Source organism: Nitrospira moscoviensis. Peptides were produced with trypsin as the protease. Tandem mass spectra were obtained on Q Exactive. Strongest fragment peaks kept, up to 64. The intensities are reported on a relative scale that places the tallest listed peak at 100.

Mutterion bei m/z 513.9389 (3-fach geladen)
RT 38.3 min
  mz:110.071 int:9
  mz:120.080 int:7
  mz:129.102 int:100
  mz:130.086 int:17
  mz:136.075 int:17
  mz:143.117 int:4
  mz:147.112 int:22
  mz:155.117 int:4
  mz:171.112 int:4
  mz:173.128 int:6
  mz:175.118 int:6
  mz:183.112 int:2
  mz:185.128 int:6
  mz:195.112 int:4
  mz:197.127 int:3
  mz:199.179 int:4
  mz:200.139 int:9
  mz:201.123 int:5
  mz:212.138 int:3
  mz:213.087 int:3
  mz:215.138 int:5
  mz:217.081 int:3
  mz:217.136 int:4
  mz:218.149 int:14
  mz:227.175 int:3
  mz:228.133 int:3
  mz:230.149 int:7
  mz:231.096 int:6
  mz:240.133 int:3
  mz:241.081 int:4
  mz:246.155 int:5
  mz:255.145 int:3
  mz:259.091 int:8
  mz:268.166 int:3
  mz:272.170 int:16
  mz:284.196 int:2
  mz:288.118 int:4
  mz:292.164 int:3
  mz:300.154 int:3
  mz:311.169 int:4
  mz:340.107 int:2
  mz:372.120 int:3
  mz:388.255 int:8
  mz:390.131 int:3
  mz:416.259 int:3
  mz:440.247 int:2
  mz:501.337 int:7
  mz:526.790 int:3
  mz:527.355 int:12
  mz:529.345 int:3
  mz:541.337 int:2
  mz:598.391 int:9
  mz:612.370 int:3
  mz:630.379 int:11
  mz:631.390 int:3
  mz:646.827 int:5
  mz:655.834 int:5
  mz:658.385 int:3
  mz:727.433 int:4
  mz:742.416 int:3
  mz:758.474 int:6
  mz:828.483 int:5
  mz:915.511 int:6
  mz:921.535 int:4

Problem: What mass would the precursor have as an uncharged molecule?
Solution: 1538.795 Da, from (m/z − 1.00728) × 3.

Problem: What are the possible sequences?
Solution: TKEEMYKELGLAK (confidence 0.99)

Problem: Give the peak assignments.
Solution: 147.112 y(1), 218.149 y(2), 388.255 y(4), 501.337 y(5), 630.379 y(6), 758.474 y(7), 921.535 y(8), 526.790 y(9)++, 655.834 y(11)++, 230.149 b(2), 129.102 y(1)-H2O, 130.086 y(1)-NH3, 200.139 y(2)-H2O, 201.123 y(2)-NH3, 612.370 y(6)-H2O, 646.827 y(11)-H2O++, 212.138 b(2)-H2O, 284.196 internal-LGL, 300.154 internal-ELG, 372.120 internal-EEM-H2O, 390.131 internal-EEM, 136.075 immonium Y
Likely co-fragmented peptide: LSTEAPGLIK/2 at m/z 514.80, with 527.355 y(5), 598.391 y(6), 727.433 y(7), 828.483 y(8), 915.511 y(9)